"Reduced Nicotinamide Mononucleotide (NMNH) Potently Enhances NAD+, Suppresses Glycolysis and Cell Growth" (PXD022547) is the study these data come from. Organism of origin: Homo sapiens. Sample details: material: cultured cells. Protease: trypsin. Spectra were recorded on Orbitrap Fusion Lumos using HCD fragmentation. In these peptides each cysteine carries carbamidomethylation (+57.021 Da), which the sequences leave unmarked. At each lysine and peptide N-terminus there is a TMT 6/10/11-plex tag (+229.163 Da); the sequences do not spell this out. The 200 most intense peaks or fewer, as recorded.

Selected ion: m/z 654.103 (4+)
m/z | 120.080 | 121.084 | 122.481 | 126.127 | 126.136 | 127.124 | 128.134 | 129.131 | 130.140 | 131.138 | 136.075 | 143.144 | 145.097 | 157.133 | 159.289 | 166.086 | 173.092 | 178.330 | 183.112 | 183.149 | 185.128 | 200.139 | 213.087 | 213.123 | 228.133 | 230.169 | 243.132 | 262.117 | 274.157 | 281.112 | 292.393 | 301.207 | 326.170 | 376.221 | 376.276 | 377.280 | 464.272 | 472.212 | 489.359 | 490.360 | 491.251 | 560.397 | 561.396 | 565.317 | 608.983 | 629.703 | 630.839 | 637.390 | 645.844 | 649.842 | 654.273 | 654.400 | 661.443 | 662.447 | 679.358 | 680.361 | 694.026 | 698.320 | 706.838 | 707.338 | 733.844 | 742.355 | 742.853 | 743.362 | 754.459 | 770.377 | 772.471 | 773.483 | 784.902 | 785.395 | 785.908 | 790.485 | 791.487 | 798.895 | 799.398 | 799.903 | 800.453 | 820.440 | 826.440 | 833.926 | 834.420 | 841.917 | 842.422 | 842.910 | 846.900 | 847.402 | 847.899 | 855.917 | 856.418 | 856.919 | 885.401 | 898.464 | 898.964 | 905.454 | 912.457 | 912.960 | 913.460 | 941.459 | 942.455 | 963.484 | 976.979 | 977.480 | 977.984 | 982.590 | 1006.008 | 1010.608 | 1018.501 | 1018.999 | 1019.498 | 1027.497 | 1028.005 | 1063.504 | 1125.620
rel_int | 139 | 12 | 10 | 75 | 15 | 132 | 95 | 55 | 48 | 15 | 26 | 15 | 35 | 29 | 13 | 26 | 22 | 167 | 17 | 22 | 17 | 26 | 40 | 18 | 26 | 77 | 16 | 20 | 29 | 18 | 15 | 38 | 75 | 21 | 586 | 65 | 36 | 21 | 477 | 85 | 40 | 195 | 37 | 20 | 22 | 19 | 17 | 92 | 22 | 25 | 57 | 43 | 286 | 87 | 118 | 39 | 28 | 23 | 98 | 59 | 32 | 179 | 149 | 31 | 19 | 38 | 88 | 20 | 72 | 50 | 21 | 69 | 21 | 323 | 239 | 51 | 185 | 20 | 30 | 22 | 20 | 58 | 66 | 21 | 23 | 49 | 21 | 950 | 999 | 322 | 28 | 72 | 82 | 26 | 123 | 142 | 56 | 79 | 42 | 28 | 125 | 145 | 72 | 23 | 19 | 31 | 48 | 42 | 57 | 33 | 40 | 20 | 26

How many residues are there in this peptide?
Its length is 19 residues.

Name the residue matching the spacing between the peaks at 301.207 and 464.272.
The residue mass of tyrosine (Y) is 163.063, which matches the gap of 163.065.

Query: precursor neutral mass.
First m/z − 1.00728, then × 4: 2612.383 Da.

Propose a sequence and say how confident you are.
AYTNFDAERDALNIETAIK
Confidence: firm

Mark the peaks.
376.276	y1+
489.359	y2+
560.397	y3+
661.443	y4+
790.485	y5+
301.207	b1+
464.272	b2+
565.317	b3+
679.358	b4+
941.459	b6+
706.838	b10++
742.355	b11++
798.895	b12++
855.917	b13++
912.457	b14++
976.979	b15++
1027.497	b16++
772.471	y5-H2O+
698.320	b10-NH3++
733.844	b11-NH3++
847.402	b13-NH3++
1018.501	b16-H2O++
913.460	a6+
649.842	precursor-NH3++++
145.097	internal TA-CO
157.133	internal AL-CO
173.092	internal TA
185.128	internal AL
200.139	internal LN-CO
228.133	internal LN
243.132	internal IE
262.117	internal NF
472.212	internal DAER
120.080	imm. F
136.075	imm. Y
230.169	cleaved tag
126.127	reporter
126.136	reporter
127.124	reporter
128.134	reporter
129.131	reporter
130.140	reporter
131.138	reporter
121.084	imm. F M+1
377.280	y1+ M+1
490.360	y2+ M+1
561.396	y3+ M+1
662.447	y4+ M+1
680.361	b4+ M+1
707.338	b10++ M+1
742.853	b11++ M+1
743.362	b11++ M+2
791.487	y5+ M+1
799.398	b12++ M+1
799.903	b12++ M+2
847.899	b13-NH3++ M+1
856.418	b13++ M+1
856.919	b13++ M+2
912.960	b14++ M+1
942.455	b6+ M+1
977.480	b15++ M+1
977.984	b15++ M+2
1018.999	b16-H2O++ M+1
1019.498	b16-H2O++ M+2
1028.005	b16++ M+1

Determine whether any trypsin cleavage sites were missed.
1 found, after R9.

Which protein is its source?
Annexin A2 (ANXA2, P07355), residues 29 to 47 (shared; other genes: 1).

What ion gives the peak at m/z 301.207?
That peak, m/z 301.207, is b1+: the first residue (A), charge 1+.